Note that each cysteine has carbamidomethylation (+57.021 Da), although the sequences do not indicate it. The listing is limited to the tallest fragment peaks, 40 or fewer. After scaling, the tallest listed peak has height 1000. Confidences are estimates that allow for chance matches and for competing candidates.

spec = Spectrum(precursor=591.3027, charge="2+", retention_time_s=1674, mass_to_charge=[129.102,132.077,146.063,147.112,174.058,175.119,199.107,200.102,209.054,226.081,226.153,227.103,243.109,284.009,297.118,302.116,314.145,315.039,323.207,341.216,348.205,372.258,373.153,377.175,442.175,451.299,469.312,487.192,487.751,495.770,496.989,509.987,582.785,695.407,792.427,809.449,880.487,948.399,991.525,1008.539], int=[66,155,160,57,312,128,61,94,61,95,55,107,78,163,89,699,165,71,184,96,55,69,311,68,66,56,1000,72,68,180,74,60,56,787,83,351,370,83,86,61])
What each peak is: y1 +K at 147.11 | y3 +PK at 372.26 | y4 +P at 469.31 | y6 +PE at 695.41 | y6²⁺ at 348.21 | y7 +N at 809.45 | y8 +A at 880.49 | y9 +Q at 1008.54 | b1 +(+42.01)-M at 174.06 | b2 +Q at 302.12 | b3 +A at 373.15 | b4 +N at 487.19 | y1-H2O at 129.10 | y4-H2O at 451.30 | y7-NH3 at 792.43 | y9-NH3 at 991.53 | y9-H2O²⁺ at 495.77 | a1 at 146.06 | precursor-NH3²⁺ at 582.79 | int PE-CO at 199.11 | int QA at 200.10 | int PK at 226.15 | int PE at 227.10 | int QAN at 314.15 | int PPK at 323.21
Proposed sequence: (+42.01)-MQANPEPPKK
Assignment confidence: secure, 99%
Formula: C51H84N14O16S
Precursor mass error: -0.2 ppm
From protein: Ras suppressor protein 1 (RSU1, Q15404)
Protein positions: 250-259
Measured neutral mass: 1180.591 Da

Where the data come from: The analysed material came from Homo sapiens. Fragmentation = HCD.